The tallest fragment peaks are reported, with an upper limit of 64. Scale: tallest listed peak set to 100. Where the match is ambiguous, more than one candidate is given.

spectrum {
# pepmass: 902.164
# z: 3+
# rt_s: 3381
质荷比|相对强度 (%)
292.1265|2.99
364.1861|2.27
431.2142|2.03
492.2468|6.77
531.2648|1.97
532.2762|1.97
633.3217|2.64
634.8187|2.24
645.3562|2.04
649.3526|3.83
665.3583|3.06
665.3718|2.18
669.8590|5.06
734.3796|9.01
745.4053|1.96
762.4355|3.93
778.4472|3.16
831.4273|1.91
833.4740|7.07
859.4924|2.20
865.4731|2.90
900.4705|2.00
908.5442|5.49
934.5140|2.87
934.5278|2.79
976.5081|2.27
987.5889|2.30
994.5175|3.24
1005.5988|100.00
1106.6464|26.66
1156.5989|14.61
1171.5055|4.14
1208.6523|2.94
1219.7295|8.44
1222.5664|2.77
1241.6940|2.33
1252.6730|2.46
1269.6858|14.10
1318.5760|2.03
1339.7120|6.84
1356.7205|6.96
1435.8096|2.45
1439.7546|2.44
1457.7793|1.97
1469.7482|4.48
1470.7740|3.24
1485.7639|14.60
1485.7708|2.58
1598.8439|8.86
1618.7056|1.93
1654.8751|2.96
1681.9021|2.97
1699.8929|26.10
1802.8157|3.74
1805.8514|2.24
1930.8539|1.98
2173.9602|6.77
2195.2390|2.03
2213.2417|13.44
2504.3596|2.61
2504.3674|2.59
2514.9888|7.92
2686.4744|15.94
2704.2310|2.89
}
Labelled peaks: 908.5442 (y8), 1005.5988 (y9), 1106.6464 (y10), 1219.7295 (y11), 1435.8096 (y13), 2213.2417 (y20), 2504.3674 (y22), 364.1861 (b3), 492.2468 (b4), 1156.5989 (b10), 1269.6858 (b11), 1356.7205 (b12), 1485.7639 (b13), 1598.8439 (b14), 1699.8929 (b15), 987.5889 (y9-H2O), 2195.2390 (y20-H2O), 669.8590 (b12-H2O 2+), 734.3796 (b13-H2O 2+), 1241.6940 (a11), 431.2142 (internal SELT), 532.2762 (internal PGTYI), 665.3583 (internal PNKPID)
Assignment: SIYQPNKPIDISELTPGTYILTIK
Chance of being right: 90%
Runners-up: none
Elemental formula: C125H202N28O38
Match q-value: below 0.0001
Organism: Chryseobacterium nematophagum

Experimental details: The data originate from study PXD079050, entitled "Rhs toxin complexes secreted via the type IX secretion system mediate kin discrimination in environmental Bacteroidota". The sample analysed here came from Chryseobacterium nematophagum. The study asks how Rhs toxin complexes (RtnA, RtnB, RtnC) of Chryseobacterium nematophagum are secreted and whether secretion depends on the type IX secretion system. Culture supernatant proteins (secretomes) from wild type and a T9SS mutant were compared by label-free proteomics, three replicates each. Recorded for this sample: material: culture supernatant (secreted proteins); genotype: wild type; time: overnight culture; extract: TCA precipitation. Enzyme used for proteolysis: trypsin. Instrument of acquisition: timsTOF HT.